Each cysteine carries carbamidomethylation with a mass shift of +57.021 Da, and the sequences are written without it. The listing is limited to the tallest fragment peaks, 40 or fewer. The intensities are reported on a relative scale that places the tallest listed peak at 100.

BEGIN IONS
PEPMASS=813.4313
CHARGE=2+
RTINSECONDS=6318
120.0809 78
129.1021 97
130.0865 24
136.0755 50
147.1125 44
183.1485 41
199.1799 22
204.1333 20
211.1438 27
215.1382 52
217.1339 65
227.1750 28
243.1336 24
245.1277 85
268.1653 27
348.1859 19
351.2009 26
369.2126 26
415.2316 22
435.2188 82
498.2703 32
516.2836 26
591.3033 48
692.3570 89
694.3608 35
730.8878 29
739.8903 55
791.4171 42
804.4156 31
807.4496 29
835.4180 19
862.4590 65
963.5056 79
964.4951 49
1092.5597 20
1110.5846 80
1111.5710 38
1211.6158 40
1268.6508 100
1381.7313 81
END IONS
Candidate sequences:
  FPLGTFTAVTGVSGSGK	very high
Formula: C74H116N18O23; Precursor mass error: +1.2 ppm; Share of listed intensity explained: 80%; Bonds covered: 15 of 16; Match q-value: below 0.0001; Protein: UvrABC system protein A (uvrA, A0ABM5M1K5); Protein's organism: Bacillus atrophaeus; Observed mass: 1624.848 Da
Fragment ions: {"120.08": "imm(F)", "129.10": "y1-H2O", "130.09": "y1-NH3", "147.11": "y1", "183.15": "int. PL-CO", "204.13": "y2", "211.14": "int. PL", "217.13": "a2", "245.13": "b2", "268.17": "int. PLG", "348.19": "y4", "369.21": "int. PLGT", "415.23": "b4", "435.22": "y5", "498.27": "b5-H2O", "516.28": "b5", "591.30": "y7", "692.36": "y8", "730.89": "y16-H2O²⁺", "739.89": "y16²⁺", "791.42": "y9", "804.42": "parent-H2O²⁺", "862.46": "y10", "963.51": "y11", "1092.56": "b11", "1110.58": "y12", "1211.62": "y13", "1268.65": "y14", "1381.73": "y15"}

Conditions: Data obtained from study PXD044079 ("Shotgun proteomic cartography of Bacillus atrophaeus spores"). Biological source: Bacillus atrophaeus ATCC 9372. Conditions of this sample: strain: ATCC 9372; material: spores; extract: SDS-PAGE single band, trypsin digest. Protease used: trypsin. Acquired on Q Exactive HF.